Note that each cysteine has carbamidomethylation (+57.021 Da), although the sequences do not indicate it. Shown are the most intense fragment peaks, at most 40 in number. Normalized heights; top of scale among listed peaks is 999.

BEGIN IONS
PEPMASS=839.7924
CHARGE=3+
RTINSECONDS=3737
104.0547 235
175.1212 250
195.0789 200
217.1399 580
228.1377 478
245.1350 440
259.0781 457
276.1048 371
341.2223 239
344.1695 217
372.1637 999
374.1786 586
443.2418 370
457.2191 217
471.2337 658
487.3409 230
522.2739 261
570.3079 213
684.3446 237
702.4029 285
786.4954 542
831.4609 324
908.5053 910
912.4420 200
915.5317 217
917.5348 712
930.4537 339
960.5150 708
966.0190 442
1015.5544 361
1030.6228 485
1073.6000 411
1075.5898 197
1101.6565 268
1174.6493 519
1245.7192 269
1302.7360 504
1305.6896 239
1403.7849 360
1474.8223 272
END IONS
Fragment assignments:
mz,ion
175.1212,y(1)
487.3409,y(4)
786.4954,y(7)
917.5348,y(8)
1030.6228,y(9)
1101.6565,y(10)
1245.7192,y(12)
1302.7360,y(13)
1403.7849,y(14)
702.4029,y(14)^2+
1474.8223,y(15)
908.5053,y(18)^2+
966.0190,y(19)^2+
1015.5544,y(20)^2+
276.1048,b(2)
930.4537,b(8)
259.0781,b(2)-17
372.1637,b(3)-17
471.2337,b(4)-17
570.3079,b(5)-17
684.3446,b(6)-18
912.4420,b(8)-18
457.2191,int DPML
104.0547,Imm-M
Best hit: QM[+15.9949]LVVDPMLATGGSAIMAIDALKR (near certain, 99%)
Modifications: oxidation on M2
Chemical formula: C108H189N29O33S3
Calculated mass: 2516.3165 Da
Precursor error: +15.4 ppm
Backbone bonds with an ion: 15 of 23
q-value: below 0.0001
Apparently also in the isolation window: MLEMTIEELDLSVR [z=2] - b(2) 245.1350, b(3) 374.1786, y(8) 960.5150, y(9) 1073.6000, y(10) 1174.6493, y(11) 1305.6896

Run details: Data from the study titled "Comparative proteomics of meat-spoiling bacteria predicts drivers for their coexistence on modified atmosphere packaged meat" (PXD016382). The sample: material: bacterial cells; medium: meat simulation medium; time: exponential growth phase. Digestion of the proteins employed trypsin. Peptides were fragmented with HCD and the spectra were recorded on Q Exactive HF-X.